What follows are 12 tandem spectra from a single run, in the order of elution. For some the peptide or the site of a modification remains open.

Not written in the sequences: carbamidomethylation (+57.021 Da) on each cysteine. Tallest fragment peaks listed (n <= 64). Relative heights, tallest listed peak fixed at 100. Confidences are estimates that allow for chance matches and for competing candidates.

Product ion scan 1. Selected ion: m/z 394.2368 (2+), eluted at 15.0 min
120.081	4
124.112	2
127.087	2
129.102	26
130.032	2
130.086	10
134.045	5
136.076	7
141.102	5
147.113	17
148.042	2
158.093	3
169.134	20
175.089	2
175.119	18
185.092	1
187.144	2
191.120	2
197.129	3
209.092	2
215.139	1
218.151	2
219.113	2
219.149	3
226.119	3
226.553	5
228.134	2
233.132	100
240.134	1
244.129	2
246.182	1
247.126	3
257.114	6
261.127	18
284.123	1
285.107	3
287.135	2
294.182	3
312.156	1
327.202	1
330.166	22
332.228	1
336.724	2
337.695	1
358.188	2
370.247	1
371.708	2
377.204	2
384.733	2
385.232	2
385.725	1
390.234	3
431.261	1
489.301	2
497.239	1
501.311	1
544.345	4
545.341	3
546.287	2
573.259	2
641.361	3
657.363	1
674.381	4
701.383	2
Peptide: DKLNVAK, probability 0.80
Marked peaks:
120.081	4	unknown
124.112	2	unknown
127.087	2	unknown
129.102	26	y1-H2O
130.032	2	unknown
130.086	10	y1-NH3
134.045	5	unknown
136.076	7	unknown
141.102	5	unknown
147.113	17	y1
148.042	2	unknown
158.093	3	unknown
169.134	20	unknown
175.089	2	unknown
175.119	18	unknown
185.092	1	unknown
187.144	2	unknown
191.120	2	unknown
197.129	3	unknown
209.092	2	unknown
215.139	1	unknown
218.151	2	y2
219.113	2	unknown
219.149	3	unknown
226.119	3	b2-H2O
226.553	5	unknown
228.134	2	unknown
233.132	100	unknown
240.134	1	unknown
244.129	2	b2
246.182	1	unknown
247.126	3	unknown
257.114	6	unknown
261.127	18	unknown
284.123	1	unknown
285.107	3	unknown
287.135	2	unknown
294.182	3	unknown
312.156	1	unknown
327.202	1	unknown
330.166	22	unknown
332.228	1	unknown
336.724	2	y6 2+
337.695	1	unknown
358.188	2	unknown
370.247	1	unknown
371.708	2	unknown
377.204	2	unknown
384.733	2	unknown
385.232	2	p-H2O 2+
385.725	1	p-NH3 2+
390.234	3	unknown
431.261	1	y4
489.301	2	unknown
497.239	1	unknown
501.311	1	unknown
544.345	4	y5
545.341	3	unknown
546.287	2	unknown
573.259	2	unknown
641.361	3	b6
657.363	1	unknown
674.381	4	unknown
701.383	2	unknown

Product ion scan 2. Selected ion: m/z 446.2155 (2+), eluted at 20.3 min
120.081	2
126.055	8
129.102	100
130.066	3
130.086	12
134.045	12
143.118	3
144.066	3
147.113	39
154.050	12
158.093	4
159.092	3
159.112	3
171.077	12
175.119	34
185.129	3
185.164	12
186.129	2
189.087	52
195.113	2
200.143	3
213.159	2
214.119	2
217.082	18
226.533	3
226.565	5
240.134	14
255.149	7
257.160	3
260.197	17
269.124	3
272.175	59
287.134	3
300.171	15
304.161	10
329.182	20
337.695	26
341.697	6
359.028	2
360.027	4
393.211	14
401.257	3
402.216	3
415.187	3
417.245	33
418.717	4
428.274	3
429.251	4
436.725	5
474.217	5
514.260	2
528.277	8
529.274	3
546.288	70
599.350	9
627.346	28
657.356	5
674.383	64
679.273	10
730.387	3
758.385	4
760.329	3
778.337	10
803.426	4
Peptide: none found

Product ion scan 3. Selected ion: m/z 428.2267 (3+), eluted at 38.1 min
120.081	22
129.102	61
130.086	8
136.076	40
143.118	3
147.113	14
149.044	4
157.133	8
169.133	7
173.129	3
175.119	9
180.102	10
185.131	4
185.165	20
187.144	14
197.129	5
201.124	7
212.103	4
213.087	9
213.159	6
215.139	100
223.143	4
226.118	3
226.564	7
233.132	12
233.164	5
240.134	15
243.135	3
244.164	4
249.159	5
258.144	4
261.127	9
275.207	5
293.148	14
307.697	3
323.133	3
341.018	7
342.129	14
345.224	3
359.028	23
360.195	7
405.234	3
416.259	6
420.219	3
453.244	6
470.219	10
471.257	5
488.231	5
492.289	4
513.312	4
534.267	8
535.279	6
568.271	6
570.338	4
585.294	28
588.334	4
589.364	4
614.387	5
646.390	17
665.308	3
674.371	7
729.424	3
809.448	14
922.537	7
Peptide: DNKLNIPDEKP, probability 0.50
Marked peaks:
120.081	22	unknown
129.102	61	unknown
130.086	8	unknown
136.076	40	unknown
143.118	3	unknown
147.113	14	unknown
149.044	4	unknown
157.133	8	unknown
169.133	7	unknown
173.129	3	unknown
175.119	9	unknown
180.102	10	unknown
185.131	4	unknown
185.165	20	unknown
187.144	14	unknown
197.129	5	unknown
201.124	7	unknown
212.103	4	unknown
213.087	9	unknown
213.159	6	unknown
215.139	100	unknown
223.143	4	unknown
226.118	3	unknown
226.564	7	unknown
233.132	12	unknown
233.164	5	unknown
240.134	15	unknown
243.135	3	unknown
244.164	4	y2
249.159	5	unknown
258.144	4	unknown
261.127	9	unknown
275.207	5	unknown
293.148	14	b5 2+
307.697	3	unknown
323.133	3	unknown
341.018	7	unknown
342.129	14	unknown
345.224	3	unknown
359.028	23	unknown
360.195	7	unknown
405.234	3	unknown
416.259	6	unknown
420.219	3	unknown
453.244	6	b4-H2O
470.219	10	y4-H2O
471.257	5	b4
488.231	5	y4
492.289	4	unknown
513.312	4	unknown
534.267	8	unknown
535.279	6	unknown
568.271	6	b5-NH3
570.338	4	unknown
585.294	28	b5
588.334	4	unknown
589.364	4	unknown
614.387	5	unknown
646.390	17	unknown
665.308	3	unknown
674.371	7	unknown
729.424	3	unknown
809.448	14	unknown
922.537	7	unknown

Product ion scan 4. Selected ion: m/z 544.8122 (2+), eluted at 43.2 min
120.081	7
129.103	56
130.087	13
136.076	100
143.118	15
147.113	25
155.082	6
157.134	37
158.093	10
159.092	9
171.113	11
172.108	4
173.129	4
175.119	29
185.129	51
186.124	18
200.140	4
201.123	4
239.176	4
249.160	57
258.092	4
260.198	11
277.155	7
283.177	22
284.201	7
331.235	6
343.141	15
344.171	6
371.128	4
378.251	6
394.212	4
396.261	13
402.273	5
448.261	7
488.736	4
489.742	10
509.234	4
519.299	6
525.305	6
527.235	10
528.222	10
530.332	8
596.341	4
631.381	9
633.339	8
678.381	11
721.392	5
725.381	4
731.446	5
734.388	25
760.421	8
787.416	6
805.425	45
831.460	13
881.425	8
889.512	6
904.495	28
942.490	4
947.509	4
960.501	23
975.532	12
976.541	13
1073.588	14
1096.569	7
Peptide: LAVATNAGMIK, probability 0.99
Order not shown by the fragments: G8-M9
Marked peaks:
120.081	7	unknown
129.103	56	y1-H2O
130.087	13	y1-NH3
136.076	100	unknown
143.118	15	unknown
147.113	25	y1
155.082	6	unknown
157.134	37	a2
158.093	10	unknown
159.092	9	unknown
171.113	11	unknown
172.108	4	unknown
173.129	4	unknown
175.119	29	unknown
185.129	51	b2
186.124	18	unknown
200.140	4	unknown
201.123	4	unknown
239.176	4	unknown
249.160	57	unknown
258.092	4	unknown
260.198	11	y2
277.155	7	unknown
283.177	22	unknown
284.201	7	b3
331.235	6	unknown
343.141	15	unknown
344.171	6	unknown
371.128	4	unknown
378.251	6	unknown
394.212	4	y8-H2O 2+
396.261	13	unknown
402.273	5	unknown
448.261	7	y4
488.736	4	unknown
489.742	10	unknown
509.234	4	unknown
519.299	6	y5
525.305	6	unknown
527.235	10	unknown
528.222	10	unknown
530.332	8	unknown
596.341	4	unknown
631.381	9	unknown
633.339	8	y6
678.381	11	unknown
721.392	5	unknown
725.381	4	unknown
731.446	5	unknown
734.388	25	y7
760.421	8	unknown
787.416	6	y8-H2O
805.425	45	y8
831.460	13	unknown
881.425	8	unknown
889.512	6	unknown
904.495	28	y9
942.490	4	unknown
947.509	4	unknown
960.501	23	unknown
975.532	12	y10
976.541	13	y10 M+1
1073.588	14	unknown
1096.569	7	unknown

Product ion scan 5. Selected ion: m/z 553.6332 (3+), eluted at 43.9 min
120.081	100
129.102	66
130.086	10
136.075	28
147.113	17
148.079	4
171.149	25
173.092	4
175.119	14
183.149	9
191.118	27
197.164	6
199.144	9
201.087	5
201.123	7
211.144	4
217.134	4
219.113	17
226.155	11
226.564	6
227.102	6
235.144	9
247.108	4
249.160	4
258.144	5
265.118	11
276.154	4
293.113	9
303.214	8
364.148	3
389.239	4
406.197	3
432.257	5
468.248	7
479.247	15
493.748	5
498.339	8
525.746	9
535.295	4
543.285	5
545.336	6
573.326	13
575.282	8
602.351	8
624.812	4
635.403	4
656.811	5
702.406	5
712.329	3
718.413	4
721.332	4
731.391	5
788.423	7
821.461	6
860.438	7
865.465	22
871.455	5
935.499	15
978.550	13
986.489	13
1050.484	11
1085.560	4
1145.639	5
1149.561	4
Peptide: VVEGEPINGEHPLLR, probability 0.95
Order not shown by the fragments: E3-E5, P6-I7, G9-E10, P12-L14
Marked peaks:
120.081	100	unknown
129.102	66	unknown
130.086	10	unknown
136.075	28	unknown
147.113	17	unknown
148.079	4	unknown
171.149	25	a2
173.092	4	unknown
175.119	14	y1
183.149	9	unknown
191.118	27	unknown
197.164	6	unknown
199.144	9	b2
201.087	5	unknown
201.123	7	unknown
211.144	4	unknown
217.134	4	unknown
219.113	17	unknown
226.155	11	unknown
226.564	6	unknown
227.102	6	unknown
235.144	9	unknown
247.108	4	unknown
249.160	4	unknown
258.144	5	unknown
265.118	11	unknown
276.154	4	unknown
293.113	9	unknown
303.214	8	unknown
364.148	3	unknown
389.239	4	unknown
406.197	3	unknown
432.257	5	unknown
468.248	7	unknown
479.247	15	unknown
493.748	5	unknown
498.339	8	y4
525.746	9	unknown
535.295	4	unknown
543.285	5	unknown
545.336	6	unknown
573.326	13	y10 2+
575.282	8	unknown
602.351	8	unknown
624.812	4	unknown
635.403	4	y5
656.811	5	unknown
702.406	5	unknown
712.329	3	unknown
718.413	4	unknown
721.332	4	unknown
731.391	5	unknown
788.423	7	unknown
821.461	6	y7
860.438	7	unknown
865.465	22	unknown
871.455	5	unknown
935.499	15	y8
978.550	13	unknown
986.489	13	unknown
1050.484	11	unknown
1085.560	4	unknown
1145.639	5	y10
1149.561	4	unknown

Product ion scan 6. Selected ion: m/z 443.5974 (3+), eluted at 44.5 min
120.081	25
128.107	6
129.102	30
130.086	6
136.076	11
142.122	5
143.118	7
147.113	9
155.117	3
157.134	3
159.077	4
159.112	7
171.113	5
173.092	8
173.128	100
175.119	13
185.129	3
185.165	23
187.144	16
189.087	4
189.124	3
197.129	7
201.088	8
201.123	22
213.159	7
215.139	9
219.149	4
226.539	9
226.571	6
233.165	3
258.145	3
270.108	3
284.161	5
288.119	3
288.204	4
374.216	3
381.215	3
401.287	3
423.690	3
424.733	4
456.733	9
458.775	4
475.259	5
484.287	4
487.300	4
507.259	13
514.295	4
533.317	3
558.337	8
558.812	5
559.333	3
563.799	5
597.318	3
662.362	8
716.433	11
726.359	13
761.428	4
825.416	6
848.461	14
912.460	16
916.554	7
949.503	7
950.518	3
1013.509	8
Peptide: LVAESIAQKIEK, probability 0.60
Marked peaks:
120.081	25	unknown
128.107	6	unknown
129.102	30	y1-H2O
130.086	6	y1-NH3
136.076	11	unknown
142.122	5	unknown
143.118	7	unknown
147.113	9	y1
155.117	3	unknown
157.134	3	unknown
159.077	4	unknown
159.112	7	unknown
171.113	5	unknown
173.092	8	unknown
173.128	100	unknown
175.119	13	unknown
185.129	3	unknown
185.165	23	a2
187.144	16	unknown
189.087	4	unknown
189.124	3	unknown
197.129	7	unknown
201.088	8	unknown
201.123	22	unknown
213.159	7	b2
215.139	9	unknown
219.149	4	unknown
226.539	9	unknown
226.571	6	unknown
233.165	3	unknown
258.145	3	y2-H2O
270.108	3	unknown
284.161	5	unknown
288.119	3	unknown
288.204	4	unknown
374.216	3	unknown
381.215	3	unknown
401.287	3	unknown
423.690	3	unknown
424.733	4	unknown
456.733	9	unknown
458.775	4	y8 2+
475.259	5	unknown
484.287	4	unknown
487.300	4	unknown
507.259	13	unknown
514.295	4	y9-H2O 2+
533.317	3	unknown
558.337	8	unknown
558.812	5	y10 2+
559.333	3	unknown
563.799	5	unknown
597.318	3	unknown
662.362	8	unknown
716.433	11	y6
726.359	13	unknown
761.428	4	unknown
825.416	6	unknown
848.461	14	unknown
912.460	16	unknown
916.554	7	y8
949.503	7	unknown
950.518	3	unknown
1013.509	8	unknown

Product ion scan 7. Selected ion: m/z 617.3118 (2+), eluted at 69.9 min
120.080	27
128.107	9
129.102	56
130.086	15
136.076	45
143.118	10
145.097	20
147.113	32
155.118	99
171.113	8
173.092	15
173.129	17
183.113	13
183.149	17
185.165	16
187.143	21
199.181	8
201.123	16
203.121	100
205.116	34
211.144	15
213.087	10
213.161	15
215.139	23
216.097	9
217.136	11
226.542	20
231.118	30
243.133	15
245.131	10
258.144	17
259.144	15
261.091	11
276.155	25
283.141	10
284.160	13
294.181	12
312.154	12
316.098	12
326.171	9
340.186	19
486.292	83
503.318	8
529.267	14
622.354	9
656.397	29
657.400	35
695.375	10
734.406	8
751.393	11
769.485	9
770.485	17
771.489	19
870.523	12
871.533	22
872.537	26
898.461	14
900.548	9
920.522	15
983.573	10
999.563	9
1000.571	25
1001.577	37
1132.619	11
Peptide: TAYFEGTGIFK, probability 0.90
Order not shown by the fragments: T1-A2, G6-I9
Marked peaks:
120.080	27	immonium F
128.107	9	unknown
129.102	56	y1-H2O
130.086	15	y1-NH3
136.076	45	immonium Y
143.118	10	unknown
145.097	20	a2
147.113	32	y1
155.118	99	unknown
171.113	8	unknown
173.092	15	b2
173.129	17	unknown
183.113	13	unknown
183.149	17	unknown
185.165	16	unknown
187.143	21	unknown
199.181	8	unknown
201.123	16	unknown
203.121	100	unknown
205.116	34	unknown
211.144	15	unknown
213.087	10	unknown
213.161	15	unknown
215.139	23	unknown
216.097	9	unknown
217.136	11	unknown
226.542	20	unknown
231.118	30	unknown
243.133	15	unknown
245.131	10	unknown
258.144	17	unknown
259.144	15	unknown
261.091	11	unknown
276.155	25	unknown
283.141	10	unknown
284.160	13	unknown
294.181	12	y2
312.154	12	unknown
316.098	12	unknown
326.171	9	unknown
340.186	19	unknown
486.292	83	unknown
503.318	8	unknown
529.267	14	unknown
622.354	9	y6
656.397	29	unknown
657.400	35	unknown
695.375	10	unknown
734.406	8	unknown
751.393	11	y7
769.485	9	unknown
770.485	17	unknown
771.489	19	unknown
870.523	12	unknown
871.533	22	unknown
872.537	26	unknown
898.461	14	y8
900.548	9	unknown
920.522	15	unknown
983.573	10	unknown
999.563	9	unknown
1000.571	25	unknown
1001.577	37	unknown
1132.619	11	unknown

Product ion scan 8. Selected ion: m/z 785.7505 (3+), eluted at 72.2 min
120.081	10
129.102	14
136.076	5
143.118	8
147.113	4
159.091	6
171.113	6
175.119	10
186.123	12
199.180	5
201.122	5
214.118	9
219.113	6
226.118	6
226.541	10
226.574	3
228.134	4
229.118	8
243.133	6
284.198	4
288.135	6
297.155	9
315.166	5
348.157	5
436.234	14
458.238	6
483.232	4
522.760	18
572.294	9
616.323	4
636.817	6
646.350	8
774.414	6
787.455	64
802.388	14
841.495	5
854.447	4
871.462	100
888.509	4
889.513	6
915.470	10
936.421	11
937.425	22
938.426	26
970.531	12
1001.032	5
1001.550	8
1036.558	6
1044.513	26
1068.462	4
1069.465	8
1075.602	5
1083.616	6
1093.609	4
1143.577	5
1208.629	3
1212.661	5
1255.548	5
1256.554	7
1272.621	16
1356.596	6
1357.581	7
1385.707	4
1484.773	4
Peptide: RQM[+15.9949]IAGELEVELVPQGTLAER, probability 0.99
Order not shown by the fragments: R1-A5, G6-E7, G16-E20
Marked peaks:
120.081	10	unknown
129.102	14	unknown
136.076	5	unknown
143.118	8	unknown
147.113	4	unknown
159.091	6	unknown
171.113	6	unknown
175.119	10	y1
186.123	12	unknown
199.180	5	unknown
201.122	5	internal-EV-CO
214.118	9	unknown
219.113	6	unknown
226.118	6	internal-PQ
226.541	10	unknown
226.574	3	unknown
228.134	4	unknown
229.118	8	internal-EV
243.133	6	internal-EL
284.198	4	unknown
288.135	6	unknown
297.155	9	unknown
315.166	5	y6-NH3 2+
348.157	5	unknown
436.234	14	y8 2+
458.238	6	b8 2+
483.232	4	unknown
522.760	18	b9 2+
572.294	9	b10 2+
616.323	4	b5
636.817	6	b11 2+
646.350	8	y6
774.414	6	y7
787.455	64	unknown
802.388	14	b7
841.495	5	unknown
854.447	4	unknown
871.462	100	y8
888.509	4	unknown
889.513	6	unknown
915.470	10	b8
936.421	11	unknown
937.425	22	unknown
938.426	26	unknown
970.531	12	y9
1001.032	5	unknown
1001.550	8	unknown
1036.558	6	unknown
1044.513	26	b9
1068.462	4	unknown
1069.465	8	unknown
1075.602	5	unknown
1083.616	6	y10
1093.609	4	unknown
1143.577	5	b10
1208.629	3	b11-CH4SO
1212.661	5	y11
1255.548	5	unknown
1256.554	7	unknown
1272.621	16	b11
1356.596	6	unknown
1357.581	7	unknown
1385.707	4	b12
1484.773	4	b13

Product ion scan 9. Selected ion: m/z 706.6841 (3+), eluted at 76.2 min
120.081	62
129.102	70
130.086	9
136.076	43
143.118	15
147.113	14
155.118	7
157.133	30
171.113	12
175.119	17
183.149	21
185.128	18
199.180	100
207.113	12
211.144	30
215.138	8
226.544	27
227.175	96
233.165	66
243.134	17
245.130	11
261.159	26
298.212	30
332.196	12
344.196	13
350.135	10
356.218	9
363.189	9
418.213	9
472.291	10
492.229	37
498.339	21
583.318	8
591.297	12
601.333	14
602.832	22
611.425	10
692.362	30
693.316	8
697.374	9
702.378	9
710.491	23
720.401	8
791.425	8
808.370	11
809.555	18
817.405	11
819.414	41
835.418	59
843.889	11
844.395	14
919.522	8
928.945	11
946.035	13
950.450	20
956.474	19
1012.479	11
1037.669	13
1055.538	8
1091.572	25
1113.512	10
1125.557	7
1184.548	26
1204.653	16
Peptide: FIAVAGNDGFLNKEMFSEK at M+1, probability 0.90
Order not shown by the fragments: F1-I2, G6-F10, N12-F16, S17-E18
Marked peaks:
120.081	62	immonium F
129.102	70	y1-H2O
130.086	9	y1-NH3
136.076	43	unknown
143.118	15	unknown
147.113	14	y1
155.118	7	unknown
157.133	30	unknown
171.113	12	unknown
175.119	17	unknown
183.149	21	unknown
185.128	18	unknown
199.180	100	unknown
207.113	12	unknown
211.144	30	unknown
215.138	8	unknown
226.544	27	unknown
227.175	96	unknown
233.165	66	a2
243.134	17	unknown
245.130	11	unknown
261.159	26	b2
298.212	30	unknown
332.196	12	b3
344.196	13	unknown
350.135	10	unknown
356.218	9	unknown
363.189	9	y3
418.213	9	unknown
472.291	10	unknown
492.229	37	unknown
498.339	21	unknown
583.318	8	unknown
591.297	12	unknown
601.333	14	unknown
602.832	22	unknown
611.425	10	unknown
692.362	30	unknown
693.316	8	unknown
697.374	9	unknown
702.378	9	unknown
710.491	23	unknown
720.401	8	unknown
791.425	8	unknown
808.370	11	y14 2+
809.555	18	unknown
817.405	11	unknown
819.414	41	unknown
835.418	59	unknown
843.889	11	y15 2+
844.395	14	y15 2+ M+1
919.522	8	unknown
928.945	11	y17 2+
946.035	13	unknown
950.450	20	unknown
956.474	19	unknown
1012.479	11	y8
1037.669	13	unknown
1055.538	8	unknown
1091.572	25	unknown
1113.512	10	unknown
1125.557	7	y9
1184.548	26	unknown
1204.653	16	unknown

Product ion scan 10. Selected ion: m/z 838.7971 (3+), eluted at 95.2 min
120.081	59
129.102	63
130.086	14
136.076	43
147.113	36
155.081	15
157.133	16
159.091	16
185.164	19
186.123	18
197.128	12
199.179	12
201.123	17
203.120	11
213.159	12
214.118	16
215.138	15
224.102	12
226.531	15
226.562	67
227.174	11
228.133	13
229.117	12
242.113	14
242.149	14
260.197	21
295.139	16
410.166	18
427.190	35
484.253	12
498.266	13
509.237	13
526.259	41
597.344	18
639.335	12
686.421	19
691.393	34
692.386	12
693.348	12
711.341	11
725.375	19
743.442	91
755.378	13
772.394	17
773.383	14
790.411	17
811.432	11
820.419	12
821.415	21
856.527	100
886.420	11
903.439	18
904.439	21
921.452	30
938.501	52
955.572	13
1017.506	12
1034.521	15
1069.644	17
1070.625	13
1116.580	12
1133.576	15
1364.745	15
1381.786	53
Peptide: LNGGFTTVMIVPGSANVIGGQGAIIK, probability 0.90
Order not shown by the fragments: L1-N2, G3-V8, I10-V11, P12-A15, N16-V17, G20-I24
Marked peaks:
120.081	59	immonium F
129.102	63	y1-H2O
130.086	14	y1-NH3
136.076	43	unknown
147.113	36	y1
155.081	15	internal-PG
157.133	16	unknown
159.091	16	unknown
185.164	19	internal-IV-CO
186.123	18	internal-NV-CO
197.128	12	internal-VP
199.179	12	internal-II-CO
201.123	17	internal-TV
203.120	11	unknown
213.159	12	internal-IV
214.118	16	internal-NV
215.138	15	unknown
224.102	12	internal-PGS-H2O
226.531	15	unknown
226.562	67	unknown
227.174	11	internal-II
228.133	13	b2
229.117	12	unknown
242.113	14	internal-PGS
242.149	14	internal-GAI
260.197	21	y2
295.139	16	unknown
410.166	18	unknown
427.190	35	unknown
484.253	12	unknown
498.266	13	unknown
509.237	13	unknown
526.259	41	internal-PGSANV
597.344	18	unknown
639.335	12	unknown
686.421	19	y7
691.393	34	y15 2+
692.386	12	unknown
693.348	12	unknown
711.341	11	unknown
725.375	19	unknown
743.442	91	y8
755.378	13	unknown
772.394	17	b8-H2O
773.383	14	b8-NH3
790.411	17	b8
811.432	11	unknown
820.419	12	unknown
821.415	21	unknown
856.527	100	y9
886.420	11	unknown
903.439	18	b9-H2O
904.439	21	unknown
921.452	30	b9
938.501	52	unknown
955.572	13	unknown
1017.506	12	b10-NH3
1034.521	15	unknown
1069.644	17	y11
1070.625	13	unknown
1116.580	12	b11-NH3
1133.576	15	unknown
1364.745	15	y15-NH3
1381.786	53	y15

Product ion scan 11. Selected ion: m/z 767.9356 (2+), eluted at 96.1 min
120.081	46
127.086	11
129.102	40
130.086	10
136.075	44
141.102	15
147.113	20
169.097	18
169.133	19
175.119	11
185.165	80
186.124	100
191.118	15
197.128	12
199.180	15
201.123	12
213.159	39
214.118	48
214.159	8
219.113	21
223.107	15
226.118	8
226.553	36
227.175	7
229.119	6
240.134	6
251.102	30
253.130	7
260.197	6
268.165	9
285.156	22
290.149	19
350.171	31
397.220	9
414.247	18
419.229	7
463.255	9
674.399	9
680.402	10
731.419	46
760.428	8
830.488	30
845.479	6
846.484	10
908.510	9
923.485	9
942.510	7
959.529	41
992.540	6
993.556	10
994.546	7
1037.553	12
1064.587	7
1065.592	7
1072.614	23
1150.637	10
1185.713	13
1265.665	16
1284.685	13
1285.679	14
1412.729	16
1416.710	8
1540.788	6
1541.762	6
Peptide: SYVLLEVGFIPAAR, probability 0.99
Order not shown by the fragments: S1-Y2, F9-I10, P11-A13
Marked peaks:
120.081	46	immonium F
127.086	11	unknown
129.102	40	unknown
130.086	10	unknown
136.075	44	immonium Y
141.102	15	unknown
147.113	20	unknown
169.097	18	unknown
169.133	19	unknown
175.119	11	y1
185.165	80	unknown
186.124	100	unknown
191.118	15	unknown
197.128	12	unknown
199.180	15	unknown
201.123	12	unknown
213.159	39	unknown
214.118	48	unknown
214.159	8	unknown
219.113	21	unknown
223.107	15	a2
226.118	8	unknown
226.553	36	unknown
227.175	7	unknown
229.119	6	unknown
240.134	6	internal-PAA
251.102	30	b2
253.130	7	unknown
260.197	6	unknown
268.165	9	unknown
285.156	22	unknown
290.149	19	unknown
350.171	31	b3
397.220	9	y4-NH3
414.247	18	y4
419.229	7	unknown
463.255	9	b4
674.399	9	y6
680.402	10	unknown
731.419	46	y7
760.428	8	unknown
830.488	30	y8
845.479	6	unknown
846.484	10	unknown
908.510	9	unknown
923.485	9	unknown
942.510	7	y9-NH3
959.529	41	y9
992.540	6	unknown
993.556	10	unknown
994.546	7	unknown
1037.553	12	unknown
1064.587	7	unknown
1065.592	7	unknown
1072.614	23	y10
1150.637	10	unknown
1185.713	13	unknown
1265.665	16	unknown
1284.685	13	unknown
1285.679	14	unknown
1412.729	16	unknown
1416.710	8	unknown
1540.788	6	unknown
1541.762	6	unknown

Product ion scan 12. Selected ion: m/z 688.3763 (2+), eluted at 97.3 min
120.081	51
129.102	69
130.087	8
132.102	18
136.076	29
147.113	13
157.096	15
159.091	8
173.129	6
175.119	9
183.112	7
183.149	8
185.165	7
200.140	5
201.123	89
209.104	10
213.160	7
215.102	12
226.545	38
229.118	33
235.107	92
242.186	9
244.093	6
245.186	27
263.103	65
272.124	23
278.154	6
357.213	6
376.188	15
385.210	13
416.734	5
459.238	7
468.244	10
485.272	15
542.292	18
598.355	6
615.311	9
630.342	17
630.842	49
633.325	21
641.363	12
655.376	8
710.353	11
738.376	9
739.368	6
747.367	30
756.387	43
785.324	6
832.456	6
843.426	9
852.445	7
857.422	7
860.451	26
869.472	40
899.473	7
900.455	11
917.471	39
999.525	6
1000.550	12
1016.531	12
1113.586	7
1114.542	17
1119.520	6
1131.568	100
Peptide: DFIKENLGVDIL, probability 0.99
Order not shown by the fragments: D1-F2, K4-E5
Marked peaks:
120.081	51	immonium F
129.102	69	internal-GV-CO
130.087	8	unknown
132.102	18	y1
136.076	29	unknown
147.113	13	unknown
157.096	15	internal-GV
159.091	8	unknown
173.129	6	unknown
175.119	9	unknown
183.112	7	unknown
183.149	8	unknown
185.165	7	unknown
200.140	5	unknown
201.123	89	internal-DI-CO
209.104	10	unknown
213.160	7	unknown
215.102	12	internal-VD
226.545	38	unknown
229.118	33	internal-DI
235.107	92	a2
242.186	9	internal-IK
244.093	6	internal-EN
245.186	27	y2
263.103	65	b2
272.124	23	internal-GVD
278.154	6	unknown
357.213	6	unknown
376.188	15	b3
385.210	13	internal-LGVD
416.734	5	unknown
459.238	7	b8 2+
468.244	10	unknown
485.272	15	internal-IKEN
542.292	18	unknown
598.355	6	unknown
615.311	9	b5-H2O
630.342	17	unknown
630.842	49	unknown
633.325	21	b5
641.363	12	unknown
655.376	8	unknown
710.353	11	unknown
738.376	9	unknown
739.368	6	unknown
747.367	30	b6
756.387	43	unknown
785.324	6	unknown
832.456	6	a7
843.426	9	b7-NH3
852.445	7	unknown
857.422	7	unknown
860.451	26	b7
869.472	40	unknown
899.473	7	unknown
900.455	11	unknown
917.471	39	b8
999.525	6	unknown
1000.550	12	unknown
1016.531	12	b9
1113.586	7	unknown
1114.542	17	b10-NH3
1119.520	6	unknown
1131.568	100	b10

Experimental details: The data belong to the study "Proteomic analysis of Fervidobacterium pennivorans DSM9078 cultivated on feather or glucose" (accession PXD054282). The sample was prepared from Fervidobacterium pennivorans DSM 9078. Recorded for this sample: strain: DSM 9078; genome: CP003260. Cleavage enzyme: trypsin. The mass spectrometer used for acquisition was Orbitrap Exploris 480.